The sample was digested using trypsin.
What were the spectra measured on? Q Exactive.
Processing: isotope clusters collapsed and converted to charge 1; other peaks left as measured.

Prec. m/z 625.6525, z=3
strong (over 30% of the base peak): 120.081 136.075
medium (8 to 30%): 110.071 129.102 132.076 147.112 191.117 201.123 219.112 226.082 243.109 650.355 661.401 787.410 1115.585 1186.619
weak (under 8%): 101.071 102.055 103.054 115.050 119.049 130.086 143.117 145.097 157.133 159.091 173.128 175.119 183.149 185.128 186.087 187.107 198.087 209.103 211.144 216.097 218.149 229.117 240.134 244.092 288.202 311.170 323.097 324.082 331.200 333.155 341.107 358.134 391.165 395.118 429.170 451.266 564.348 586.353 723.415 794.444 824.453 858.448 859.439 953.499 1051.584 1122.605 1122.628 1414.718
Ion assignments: 147.112 is y1, 218.149 is y2, 650.355 is y6, 787.410 is y7, 858.448 is y8, 1115.585 is y11, 1186.619 is y12, 219.112 is b2, 333.155 is b3, 129.102 is y1-H2O, 130.086 is y1-NH3, 201.123 is y2-NH3, 586.353 is y6-CH4SO, 723.415 is y7-CH4SO, 1051.584 is y11-CH4SO, 1122.628 is y12-CH4SO, 191.117 is a2, 157.133 is IA-CO internal, 185.128 is IA internal, 186.087 is AN internal, 198.087 is AGS-H2O internal, 209.103 is AH internal, 216.097 is AGS internal, 229.117 is DI internal, 243.109 is NQ internal, 244.092 is QD internal, 358.134 is NQD internal, 429.170 is ANQD internal, 101.071 is imm(Q), 110.071 is imm(H), 120.081 is imm(F)
Candidate sequences:
1. FANQDIAGSIAHATM[Oxidation]LAK (99%)
Elemental formula: C81H131N23O26S
Precursor mass error: +0.0 ppm
Share of listed intensity explained: 69%
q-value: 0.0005
Residues the ladder does not order: F1-A2, Q4-I6, G8-I10, A13-L16